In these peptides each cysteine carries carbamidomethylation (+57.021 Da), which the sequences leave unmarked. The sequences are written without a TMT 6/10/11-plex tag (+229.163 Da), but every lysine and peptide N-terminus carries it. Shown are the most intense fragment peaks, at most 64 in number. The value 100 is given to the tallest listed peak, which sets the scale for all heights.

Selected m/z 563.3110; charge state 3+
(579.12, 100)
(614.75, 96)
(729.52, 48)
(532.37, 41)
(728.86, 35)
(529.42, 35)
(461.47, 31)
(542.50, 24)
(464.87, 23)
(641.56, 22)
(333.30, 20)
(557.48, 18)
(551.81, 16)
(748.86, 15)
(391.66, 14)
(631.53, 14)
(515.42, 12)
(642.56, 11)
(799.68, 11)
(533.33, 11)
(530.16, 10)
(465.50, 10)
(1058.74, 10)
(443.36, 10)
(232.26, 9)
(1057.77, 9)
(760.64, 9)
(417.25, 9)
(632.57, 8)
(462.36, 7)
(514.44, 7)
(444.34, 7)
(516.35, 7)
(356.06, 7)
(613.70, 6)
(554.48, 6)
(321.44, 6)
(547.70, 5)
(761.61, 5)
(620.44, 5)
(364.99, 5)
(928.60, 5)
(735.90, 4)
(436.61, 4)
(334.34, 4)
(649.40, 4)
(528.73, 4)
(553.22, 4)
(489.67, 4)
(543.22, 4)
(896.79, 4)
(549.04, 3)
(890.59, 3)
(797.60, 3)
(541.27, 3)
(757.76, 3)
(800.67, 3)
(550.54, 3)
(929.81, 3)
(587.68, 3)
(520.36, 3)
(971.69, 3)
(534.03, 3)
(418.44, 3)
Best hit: LQAVSAEEVAQTGR, confident, 99%
Mods: only the fixed ones
Explained intensity: 67%
Bond coverage: 9 of 13
Protein's organism: Mus musculus
Observed mass: 1686.911 Da
Stretches of unproven order: L1-A3, S5-A6, G13-R14
Annotation:
mz,ion
232.26,y2
333.30,y3
461.47,y4
532.37,y5
631.53,y6
760.64,y7
542.50,b3
641.56,b4
799.68,b6
928.60,b7
464.87,b7^2
1057.77,b8
529.42,b8^2
579.12,b9^2
614.75,b10^2
728.86,b12^2
443.36,y4-H2O or a2
515.42,y5-NH3 or y10-H2O^2
557.48,p-H2O^3
462.36,y4 13C
533.33,y5 13C
642.56,b4 13C
761.61,y7 13C
800.67,b6 13C

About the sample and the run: Organism of origin: Mus musculus. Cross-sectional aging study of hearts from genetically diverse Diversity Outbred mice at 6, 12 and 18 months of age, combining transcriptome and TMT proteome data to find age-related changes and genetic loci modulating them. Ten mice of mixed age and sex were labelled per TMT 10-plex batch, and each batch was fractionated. The sample: strain: Diversity Outbred; material: heart; mixed in run: 10 mice of ages 6, 12 and 18 months, both sexes. Digest: trypsin. The instrument was Orbitrap Fusion, and the fragmentation method was CID. The fragment scans are low resolution (about ±0.5 m/z).